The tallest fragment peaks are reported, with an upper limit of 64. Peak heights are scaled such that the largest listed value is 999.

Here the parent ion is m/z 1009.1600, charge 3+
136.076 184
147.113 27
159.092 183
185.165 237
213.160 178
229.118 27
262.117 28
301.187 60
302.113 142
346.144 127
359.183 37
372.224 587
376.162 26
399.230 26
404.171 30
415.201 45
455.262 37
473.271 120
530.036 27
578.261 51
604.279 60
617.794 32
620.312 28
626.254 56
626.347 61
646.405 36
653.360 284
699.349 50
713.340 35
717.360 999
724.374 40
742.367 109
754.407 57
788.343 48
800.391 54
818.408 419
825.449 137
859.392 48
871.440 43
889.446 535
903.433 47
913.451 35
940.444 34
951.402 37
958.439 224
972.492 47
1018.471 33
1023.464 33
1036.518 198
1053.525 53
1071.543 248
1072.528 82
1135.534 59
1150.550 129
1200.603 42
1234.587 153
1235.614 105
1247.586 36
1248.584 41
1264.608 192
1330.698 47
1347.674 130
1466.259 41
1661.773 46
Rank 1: LVASGANESEIYIWDLNNFATPM(ox)TPGAK (0.99)
Modified residues: oxidation on M23
Calculated monoisotopic mass: 3024.4539 Da
Share of listed intensity explained: 85%
Bonds covered: 16 of 27
From protein: Protein transport protein Sec31A (SEC31A, O94979)
Precursor neutral mass: 3024.458 Da
Residues whose order the peaks leave open: L1-V2, A3-E8, S9-E10, W14-L16, P25-A27
Matched peaks: 136.076 immonium Y | 147.113 y1 | 159.092 immonium W | 185.165 a2 | 213.160 b2 | 229.118 DL internal | 262.117 NF internal | 302.113 WD internal | 346.144 TPM(ox) internal | 359.183 y7²⁺ | 372.224 y4 | 376.162 NNF internal | 415.201 IWD internal | 455.262 y5-H2O | 473.271 y5 | 578.261 YIWD internal | 620.312 y6 | 653.360 y7-CH4SO | 699.349 y7-H2O | 717.360 y7 | 724.374 b8-H2O | 742.367 b8 | 754.407 y8-CH4SO | 800.391 y8-H2O | 818.408 y8 | 825.449 y9-CH4SO | 871.440 y9-H2O | 889.446 y9 | 940.444 b10-H2O | 958.439 b10 | 1036.518 y10 | 1053.525 b11-H2O | 1071.543 b11 | 1150.550 y11 | 1200.603 y12-CH4SO | 1234.587 b12 | 1247.586 y12-NH3 | 1248.584 y12-NH3 13C | 1264.608 y12 | 1347.674 b13 | 1661.773 y15-NH3

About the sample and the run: Sample source (organism): Homo sapiens. Precursors were fragmented using HCD.